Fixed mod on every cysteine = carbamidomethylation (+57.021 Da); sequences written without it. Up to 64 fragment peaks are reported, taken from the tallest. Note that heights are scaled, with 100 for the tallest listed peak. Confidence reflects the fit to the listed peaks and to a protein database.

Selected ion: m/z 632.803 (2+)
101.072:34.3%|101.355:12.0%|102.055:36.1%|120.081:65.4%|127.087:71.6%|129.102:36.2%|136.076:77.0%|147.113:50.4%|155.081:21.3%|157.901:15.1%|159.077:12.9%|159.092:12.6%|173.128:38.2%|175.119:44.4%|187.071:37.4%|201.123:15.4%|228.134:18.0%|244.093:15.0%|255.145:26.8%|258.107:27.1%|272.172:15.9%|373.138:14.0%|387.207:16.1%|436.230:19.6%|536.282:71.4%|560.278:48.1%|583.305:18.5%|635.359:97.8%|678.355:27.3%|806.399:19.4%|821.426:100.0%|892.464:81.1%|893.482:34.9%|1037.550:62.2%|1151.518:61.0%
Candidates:
  ADGEAWVYTPR (99%)
Modified residues: none
Formula: C57H81N15O18
Bonds covered: 8 of 10
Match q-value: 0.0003
Residues whose order the peaks leave open: A1-D2, Y8-T9
Fragment matches:
101.072:34.3% = none|101.355:12.0% = none|102.055:36.1% = imm. E|120.081:65.4% = none|127.087:71.6% = none|129.102:36.2% = none|136.076:77.0% = imm. Y|147.113:50.4% = none|155.081:21.3% = none|157.901:15.1% = none|159.077:12.9% = a2|159.092:12.6% = imm. W|173.128:38.2% = none|175.119:44.4% = y1|187.071:37.4% = b2|201.123:15.4% = none|228.134:18.0% = none|244.093:15.0% = b3|255.145:26.8% = y2-NH3|258.107:27.1% = internal-GEA|272.172:15.9% = y2|373.138:14.0% = b4|387.207:16.1% = none|436.230:19.6% = none|536.282:71.4% = y4|560.278:48.1% = none|583.305:18.5% = none|635.359:97.8% = y5|678.355:27.3% = none|806.399:19.4% = none|821.426:100.0% = y6|892.464:81.1% = y7|893.482:34.9% = none|1037.550:62.2% = none|1151.518:61.0% = none

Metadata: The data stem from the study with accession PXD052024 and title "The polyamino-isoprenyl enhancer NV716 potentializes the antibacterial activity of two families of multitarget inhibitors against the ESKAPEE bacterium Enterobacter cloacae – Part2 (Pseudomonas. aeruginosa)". The sample under study is from Pseudomonas aeruginosa BWHPSA046. Conditions of this sample: strain: PAO1; material: total cell lysate; extract: streptavidin enrichment of desthiobiotin-clicked proteins. Peptides were generated by digestion with trypsin. Acquisition instrument: Q Exactive Plus. Fragments with a clear isotope pattern were recalculated as singly charged ions.